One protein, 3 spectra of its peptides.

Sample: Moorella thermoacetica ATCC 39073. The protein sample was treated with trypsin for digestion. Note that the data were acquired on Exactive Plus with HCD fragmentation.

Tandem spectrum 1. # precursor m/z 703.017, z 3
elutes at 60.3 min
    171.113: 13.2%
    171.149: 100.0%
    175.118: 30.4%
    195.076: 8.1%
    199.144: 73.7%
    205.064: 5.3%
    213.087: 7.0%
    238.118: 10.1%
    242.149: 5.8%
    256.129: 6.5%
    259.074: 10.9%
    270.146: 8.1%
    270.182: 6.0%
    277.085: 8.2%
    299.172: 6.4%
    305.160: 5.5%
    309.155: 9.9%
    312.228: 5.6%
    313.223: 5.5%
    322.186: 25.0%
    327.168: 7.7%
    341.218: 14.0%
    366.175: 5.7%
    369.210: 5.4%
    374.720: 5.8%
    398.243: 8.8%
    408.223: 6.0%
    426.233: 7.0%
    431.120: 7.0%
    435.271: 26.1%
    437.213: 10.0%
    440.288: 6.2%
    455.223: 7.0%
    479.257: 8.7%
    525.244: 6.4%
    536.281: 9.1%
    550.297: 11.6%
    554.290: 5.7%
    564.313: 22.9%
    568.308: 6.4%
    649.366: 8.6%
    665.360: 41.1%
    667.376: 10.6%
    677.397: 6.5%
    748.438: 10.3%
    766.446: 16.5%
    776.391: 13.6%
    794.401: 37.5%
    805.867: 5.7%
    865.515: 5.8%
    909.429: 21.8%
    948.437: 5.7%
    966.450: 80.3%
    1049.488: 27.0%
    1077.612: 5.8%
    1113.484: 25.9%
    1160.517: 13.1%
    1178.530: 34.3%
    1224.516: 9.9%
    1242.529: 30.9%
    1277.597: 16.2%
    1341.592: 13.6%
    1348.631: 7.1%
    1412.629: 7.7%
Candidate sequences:
#1 VVLGAGPTAVEM(ox)GDETELFR [99%]
Assignments:
175.118: y(1)
322.186: y(2)
435.271: y(3)
564.313: y(4)
665.360: y(5)
794.401: y(6)
909.429: y(7)
455.223: y(7)++
966.450: y(8)
1113.484: y(9)
1242.529: y(10)
1341.592: y(11)
1412.629: y(12)
805.867: y(14)++
199.144: b(2)
312.228: b(3)
440.288: b(5)
766.446: b(9)
865.515: b(10)
305.160: y(2)-NH3
776.391: y(6)-H2O
948.437: y(8)-H2O
1049.488: y(9)-CH4SO
1178.530: y(10)-CH4SO
1224.516: y(10)-H2O
1277.597: y(11)-CH4SO
1348.631: y(12)-CH4SO
677.397: b(8)-H2O
748.438: b(9)-H2O
171.149: a(2)
171.113: LG internal
205.064: M(ox)G internal
238.118: GPT-H2O internal
242.149: LGA internal
256.129: GPT internal
259.074: EM(ox)-H2O internal
270.146: PTA internal
270.182: VLG internal
277.085: EM(ox) internal
299.172: LGAG internal
327.168: AGPT internal
341.218: VLGA internal
369.210: PTAV internal

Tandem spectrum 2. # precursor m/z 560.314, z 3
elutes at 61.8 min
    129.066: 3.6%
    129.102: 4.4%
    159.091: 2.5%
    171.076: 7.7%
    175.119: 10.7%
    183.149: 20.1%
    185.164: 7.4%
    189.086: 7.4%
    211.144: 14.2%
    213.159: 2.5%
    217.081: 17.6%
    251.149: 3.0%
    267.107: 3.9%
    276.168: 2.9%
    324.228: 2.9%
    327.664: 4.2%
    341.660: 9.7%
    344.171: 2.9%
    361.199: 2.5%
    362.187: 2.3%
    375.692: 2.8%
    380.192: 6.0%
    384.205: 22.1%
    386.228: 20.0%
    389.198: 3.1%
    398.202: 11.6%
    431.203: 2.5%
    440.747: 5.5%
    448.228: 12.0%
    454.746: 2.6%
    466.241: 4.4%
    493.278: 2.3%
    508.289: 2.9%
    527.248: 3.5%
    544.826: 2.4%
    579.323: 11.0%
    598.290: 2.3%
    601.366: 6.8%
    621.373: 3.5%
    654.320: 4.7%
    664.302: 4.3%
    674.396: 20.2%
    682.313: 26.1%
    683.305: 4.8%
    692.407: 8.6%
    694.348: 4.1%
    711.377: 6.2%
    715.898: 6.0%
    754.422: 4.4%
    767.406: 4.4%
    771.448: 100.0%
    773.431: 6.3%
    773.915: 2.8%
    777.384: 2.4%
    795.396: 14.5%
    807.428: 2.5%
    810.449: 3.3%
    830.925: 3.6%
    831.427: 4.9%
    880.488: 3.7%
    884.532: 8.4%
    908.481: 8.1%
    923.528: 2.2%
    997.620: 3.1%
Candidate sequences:
#1 TDAKEHLLPLLSWR [99%]
Assignments:
175.119: y(1)
361.199: y(2)
448.228: y(3)
674.396: y(5)
771.448: y(6)
386.228: y(6)++
884.532: y(7)
997.620: y(8)
217.081: b(2)
682.313: b(6)
341.660: b(6)++
795.396: b(7)
398.202: b(7)++
908.481: b(8)
454.746: b(8)++
344.171: y(2)-NH3
431.203: y(3)-NH3
754.422: y(6)-NH3
527.248: b(5)-H2O
664.302: b(6)-H2O
777.384: b(7)-H2O
389.198: b(7)-H2O++
189.086: a(2)
654.320: a(6)
767.406: a(7)
880.488: a(8)
183.149: LP-CO internal
211.144: LP internal
251.149: HL internal
267.107: EH internal
324.228: LLP internal
380.192: EHL internal
466.241: AKEH internal
493.278: EHLL internal
508.289: KEHL internal
159.091: imm(W)

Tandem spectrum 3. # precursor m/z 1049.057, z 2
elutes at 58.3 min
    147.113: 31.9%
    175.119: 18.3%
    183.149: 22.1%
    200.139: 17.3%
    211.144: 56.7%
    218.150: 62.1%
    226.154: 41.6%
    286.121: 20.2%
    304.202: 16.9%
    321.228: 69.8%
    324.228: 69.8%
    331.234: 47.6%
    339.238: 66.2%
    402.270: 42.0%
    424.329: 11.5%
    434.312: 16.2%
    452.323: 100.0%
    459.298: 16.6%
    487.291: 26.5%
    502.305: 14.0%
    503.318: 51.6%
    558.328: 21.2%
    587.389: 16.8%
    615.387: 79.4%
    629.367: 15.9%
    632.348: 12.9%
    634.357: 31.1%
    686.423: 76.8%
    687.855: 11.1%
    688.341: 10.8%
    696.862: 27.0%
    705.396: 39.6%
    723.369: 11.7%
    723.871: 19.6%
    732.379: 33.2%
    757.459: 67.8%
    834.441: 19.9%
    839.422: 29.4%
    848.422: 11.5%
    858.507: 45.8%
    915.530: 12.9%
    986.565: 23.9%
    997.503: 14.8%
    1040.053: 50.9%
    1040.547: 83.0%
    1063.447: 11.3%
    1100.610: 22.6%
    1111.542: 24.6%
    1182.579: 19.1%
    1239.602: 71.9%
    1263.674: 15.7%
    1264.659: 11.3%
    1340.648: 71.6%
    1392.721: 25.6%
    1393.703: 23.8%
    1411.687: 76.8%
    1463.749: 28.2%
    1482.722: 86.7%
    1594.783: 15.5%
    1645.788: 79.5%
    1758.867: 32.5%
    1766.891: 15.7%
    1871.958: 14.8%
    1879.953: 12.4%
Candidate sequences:
#1 KPLLYAATGANYEAMTALAK [99%]
Assignments:
147.113: y(1)
218.150: y(2)
331.234: y(3)
402.270: y(4)
503.318: y(5)
634.357: y(6)
705.396: y(7)
834.441: y(8)
997.503: y(9)
1111.542: y(10)
1182.579: y(11)
1239.602: y(12)
1340.648: y(13)
1411.687: y(14)
1482.722: y(15)
1645.788: y(16)
1758.867: y(17)
1871.958: y(18)
226.154: b(2)
339.238: b(3)
452.323: b(4)
615.387: b(5)
686.423: b(6)
757.459: b(7)
858.507: b(8)
915.530: b(9)
986.565: b(10)
1100.610: b(11)
1263.674: b(12)
1392.721: b(13)
696.862: b(13)++
1463.749: b(14)
732.379: b(14)++
1594.783: b(15)
848.422: b(16)++
1879.953: b(18)
200.139: y(2)-H2O
321.228: b(3)-H2O
434.312: b(4)-H2O
687.855: b(13)-H2O++
688.341: b(13)-NH3++
723.369: b(14)-H2O++
723.871: b(14)-NH3++
839.422: b(16)-H2O++
424.329: a(4)
587.389: a(5)
1040.053: parent-H2O++
1040.547: parent-NH3++
183.149: PL-CO internal
211.144: PL internal
324.228: PLL internal
487.291: PLLY internal
558.328: PLLYA internal
629.367: PLLYAA internal

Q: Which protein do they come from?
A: Corrinoid/iron-sulfur protein large subunit (acsC, Q07340).

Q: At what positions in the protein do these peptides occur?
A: VVLGAGPTAVEMGDETELFR (64-83), KPLLYAATGANYEAMTALAK (179-198), TDAKEHLLPLLSWR (295-308).

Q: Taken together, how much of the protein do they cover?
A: 54 of its 446 residues (12%).